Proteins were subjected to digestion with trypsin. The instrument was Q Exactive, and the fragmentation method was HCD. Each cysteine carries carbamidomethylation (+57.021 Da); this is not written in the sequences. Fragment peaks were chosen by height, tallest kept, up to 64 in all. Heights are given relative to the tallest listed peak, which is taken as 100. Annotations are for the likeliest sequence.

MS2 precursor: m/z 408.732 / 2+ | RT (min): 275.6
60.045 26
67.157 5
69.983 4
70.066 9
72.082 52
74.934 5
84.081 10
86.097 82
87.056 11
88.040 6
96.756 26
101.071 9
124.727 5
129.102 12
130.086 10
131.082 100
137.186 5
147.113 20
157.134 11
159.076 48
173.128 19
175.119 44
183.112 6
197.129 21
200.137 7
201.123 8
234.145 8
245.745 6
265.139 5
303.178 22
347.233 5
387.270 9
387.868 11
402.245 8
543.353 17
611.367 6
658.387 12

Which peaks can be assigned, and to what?
175.119: y1 +R; 387.270: y3 +LV; 658.387: y6 +DGV; 159.076: b2 +SA; 60.045: a1; 131.082: a2; 72.082: imm. V; 86.097: imm. L/I; 88.040: imm. D

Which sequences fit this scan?
SADGVLVR [0.85]

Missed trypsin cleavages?
No missed cleavages.

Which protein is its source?
Aminopeptidase (TRIADDRAFT_22803, B3RRX5, Trichoplax adhaerens), residues 223 to 230.

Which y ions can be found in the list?
y1, y3 and y6.

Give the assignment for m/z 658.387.
What appears at m/z 658.387 is y6, namely the last 6 residues (DGVLVR), charge 1+.